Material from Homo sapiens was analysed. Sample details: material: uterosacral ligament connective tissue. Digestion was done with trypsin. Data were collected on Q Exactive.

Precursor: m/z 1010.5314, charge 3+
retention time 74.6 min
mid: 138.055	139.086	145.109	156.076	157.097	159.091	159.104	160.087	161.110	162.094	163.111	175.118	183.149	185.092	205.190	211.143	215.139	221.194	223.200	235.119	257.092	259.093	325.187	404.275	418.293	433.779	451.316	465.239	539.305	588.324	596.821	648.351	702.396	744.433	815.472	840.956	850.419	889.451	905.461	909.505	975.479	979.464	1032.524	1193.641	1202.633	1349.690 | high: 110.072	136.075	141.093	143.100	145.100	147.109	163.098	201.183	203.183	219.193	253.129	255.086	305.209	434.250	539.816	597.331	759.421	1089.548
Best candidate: [+304.2054]-EK[+304.2054]PDDPLNYFLGGC[+57.0215]AGGLTLGAR (confident, 99%)
Mods: an iTRAQ 8-plex tag on the N-terminus, an iTRAQ 8-plex tag on K2 and carbamidomethylation on C14
Chemical formula: C120[13C]14H213N35[15N]2O40S
Theoretical neutral mass: 3028.5902 Da
Backbone bonds with an ion: 13 of 22
Source protein: NADH dehydrogenase [ubiquinone] 1 alpha subcomplex subunit 11 (NDUFA11, Q86Y39)
Protein positions: 82-104
Taxon: Homo sapiens
Measured neutral mass: 3028.572 Da
Order taken from the database: P3-D4, P6-L7, G13-C14, G16-A22
Peaks accounted for: y1 175.118, y8 744.433, y9 815.472, y11 1032.524, y12 1089.548, y13 1202.633, y14 1349.690, b1 434.250, b2(2+) 433.779, b4(2+) 539.816, b5 1193.641, b5(2+) 597.331, b7(2+) 702.396, b8(2+) 759.421, b9(2+) 840.956, b5-18(2+) 588.324, internal PLN 325.187, imm(Y) 136.075, cleaved tag 305.209